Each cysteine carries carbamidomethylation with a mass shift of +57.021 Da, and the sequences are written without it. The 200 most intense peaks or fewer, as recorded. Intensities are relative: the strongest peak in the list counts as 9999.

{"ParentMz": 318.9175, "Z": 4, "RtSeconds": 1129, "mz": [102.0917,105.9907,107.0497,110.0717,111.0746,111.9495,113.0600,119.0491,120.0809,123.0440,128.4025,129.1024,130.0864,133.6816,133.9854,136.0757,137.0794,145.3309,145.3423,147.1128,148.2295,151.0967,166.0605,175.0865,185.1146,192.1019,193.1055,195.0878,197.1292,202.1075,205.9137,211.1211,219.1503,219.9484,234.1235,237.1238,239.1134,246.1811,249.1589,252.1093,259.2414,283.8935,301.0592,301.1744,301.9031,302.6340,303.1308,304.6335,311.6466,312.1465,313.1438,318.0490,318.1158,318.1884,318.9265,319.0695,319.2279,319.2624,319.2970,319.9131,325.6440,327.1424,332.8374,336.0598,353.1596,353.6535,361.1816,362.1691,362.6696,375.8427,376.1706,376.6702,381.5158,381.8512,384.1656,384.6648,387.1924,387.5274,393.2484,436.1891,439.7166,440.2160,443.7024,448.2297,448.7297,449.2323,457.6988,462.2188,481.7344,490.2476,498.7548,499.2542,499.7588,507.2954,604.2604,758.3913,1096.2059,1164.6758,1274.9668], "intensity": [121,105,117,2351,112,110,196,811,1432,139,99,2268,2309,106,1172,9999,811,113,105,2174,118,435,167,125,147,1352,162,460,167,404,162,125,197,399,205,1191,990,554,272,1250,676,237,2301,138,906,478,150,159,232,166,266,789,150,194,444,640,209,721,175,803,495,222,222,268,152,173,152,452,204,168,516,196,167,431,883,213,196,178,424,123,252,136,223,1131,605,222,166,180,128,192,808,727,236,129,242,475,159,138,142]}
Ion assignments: 147.1128 y1 +K, 246.1811 y2 +V, 393.2484 y3 +F, 197.1292 y3(2+), 507.2954 y4 +N, 758.3913 y6 +NH, 448.2297 y7(2+) +H, 498.7548 y8(2+) +T, 332.8374 y8(3+), 387.1924 y9(3+) +Y, 129.1024 y1-H2O, 130.0864 y1-NH3, 439.7166 y7-NH3(2+), 490.2476 y8-NH3(2+), 249.1589 a2, 239.1134 internal TH, 252.1093 internal HN, 353.1596 internal THN, 110.0717 immonium H, 120.0809 immonium F, 136.0757 immonium Y, 111.0746 immonium H 13C, 137.0794 immonium Y 13C, 387.5274 y9(3+) 13C, 440.2160 y7-NH3(2+) 13C, 448.7297 y7(2+) 13C, 449.2323 y7(2+) 13C2, 499.2542 y8(2+) 13C, 499.7588 y8(2+) 13C2
Rank 1: LYTHNHNFVK
Conf.: 0.99
Mass error: -0.2 ppm; Share of listed intensity explained: 55%; Cleavages seen: 8 of 9; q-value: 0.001; Source protein: Dipeptidyl peptidase 1 (Ctsc, P97821); Species: Mus musculus; Observed mass: 1271.641 Da; Residues whose order the peaks leave open: N5-H6

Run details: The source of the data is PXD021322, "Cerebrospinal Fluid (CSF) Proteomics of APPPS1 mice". Sampled organism(s): Mus musculus. The sample: material: cerebrospinal fluid; time: adult. The digesting enzyme was trypsin. Acquisition details: instrument Q Exactive, fragmentation HCD.